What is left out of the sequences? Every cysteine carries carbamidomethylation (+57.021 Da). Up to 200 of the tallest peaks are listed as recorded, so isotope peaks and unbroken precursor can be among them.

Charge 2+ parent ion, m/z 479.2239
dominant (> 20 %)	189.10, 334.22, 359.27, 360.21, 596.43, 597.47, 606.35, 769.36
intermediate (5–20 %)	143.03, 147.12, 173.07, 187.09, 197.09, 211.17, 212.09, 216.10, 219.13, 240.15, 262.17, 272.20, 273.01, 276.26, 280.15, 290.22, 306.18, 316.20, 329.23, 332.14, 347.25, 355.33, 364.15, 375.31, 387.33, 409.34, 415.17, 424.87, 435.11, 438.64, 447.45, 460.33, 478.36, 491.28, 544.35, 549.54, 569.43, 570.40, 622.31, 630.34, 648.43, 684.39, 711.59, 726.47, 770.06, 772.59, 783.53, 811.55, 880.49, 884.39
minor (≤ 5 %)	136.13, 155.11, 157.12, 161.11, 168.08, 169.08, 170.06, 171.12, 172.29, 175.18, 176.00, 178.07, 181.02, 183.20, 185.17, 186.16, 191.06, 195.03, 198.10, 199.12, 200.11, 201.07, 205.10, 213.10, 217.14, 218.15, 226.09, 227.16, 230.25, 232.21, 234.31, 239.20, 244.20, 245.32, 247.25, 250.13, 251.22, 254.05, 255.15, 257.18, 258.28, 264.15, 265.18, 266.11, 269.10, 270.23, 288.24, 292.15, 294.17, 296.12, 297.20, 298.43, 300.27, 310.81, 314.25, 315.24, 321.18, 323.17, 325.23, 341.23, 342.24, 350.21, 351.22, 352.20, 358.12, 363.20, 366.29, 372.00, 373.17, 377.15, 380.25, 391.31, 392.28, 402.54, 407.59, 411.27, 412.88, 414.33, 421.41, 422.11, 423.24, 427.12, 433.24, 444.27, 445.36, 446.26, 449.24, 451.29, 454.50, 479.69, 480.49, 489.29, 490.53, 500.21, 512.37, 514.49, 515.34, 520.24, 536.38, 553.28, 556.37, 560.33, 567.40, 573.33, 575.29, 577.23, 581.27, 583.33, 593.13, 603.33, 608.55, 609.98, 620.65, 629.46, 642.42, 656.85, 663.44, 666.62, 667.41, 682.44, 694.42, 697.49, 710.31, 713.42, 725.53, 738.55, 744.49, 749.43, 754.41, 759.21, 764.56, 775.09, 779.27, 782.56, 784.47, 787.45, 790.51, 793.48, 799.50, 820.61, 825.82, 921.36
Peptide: STYGAMAEK, 98%
Mods: none
Formula: C40H64N10O15S
Calculated monoisotopic mass: 956.4273 Da
Error: +6.2 ppm
Bonds covered: 5 of 8
Order not shown by the fragments: S1-T2, G4-M6
Explained peaks:
ion	m/z
y1	147.12
y2	276.26
y3	347.25
y6	606.35
y7	769.36
b2	189.10
b3	352.20
b7	682.44
b2-H2O	171.12
b3-H2O	334.22
a2	161.11
imm. Y	136.13

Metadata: The specimen is from Leishmania donovani. Recorded for this sample: strain: HU3; material: promastigote cells; time: mid-logarithmic growth phase; medium: RPMI with 10% fetal bovine serum and hemin. The protease here was trypsin. Instrument | LTQ Orbitrap Velos. Fragment m/z values are accurate only to about 0.5.